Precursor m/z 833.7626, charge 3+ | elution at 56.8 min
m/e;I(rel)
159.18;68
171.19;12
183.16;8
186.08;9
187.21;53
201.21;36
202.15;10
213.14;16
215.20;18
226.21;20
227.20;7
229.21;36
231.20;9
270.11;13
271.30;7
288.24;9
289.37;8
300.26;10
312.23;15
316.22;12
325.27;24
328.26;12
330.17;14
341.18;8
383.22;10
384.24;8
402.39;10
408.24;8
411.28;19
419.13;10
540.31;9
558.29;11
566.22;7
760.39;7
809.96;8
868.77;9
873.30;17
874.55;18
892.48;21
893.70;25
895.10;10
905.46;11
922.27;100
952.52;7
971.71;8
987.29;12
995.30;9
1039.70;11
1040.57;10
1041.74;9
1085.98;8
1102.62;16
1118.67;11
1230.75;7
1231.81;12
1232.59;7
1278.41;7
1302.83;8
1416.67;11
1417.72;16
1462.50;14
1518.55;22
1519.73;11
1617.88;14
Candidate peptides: not identified
Measured neutral mass: 2498.266 Da

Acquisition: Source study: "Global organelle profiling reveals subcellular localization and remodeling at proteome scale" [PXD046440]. Organisms in this study: Homo sapiens and Human coronavirus OC43. Sample details: strain: HEK293; material: cells. The proteins were cleaved with trypsin. The fragmentation method was HCD, and the measurements were made on Orbitrap Fusion Lumos. Expect fragment mass errors of up to 0.5 m/z.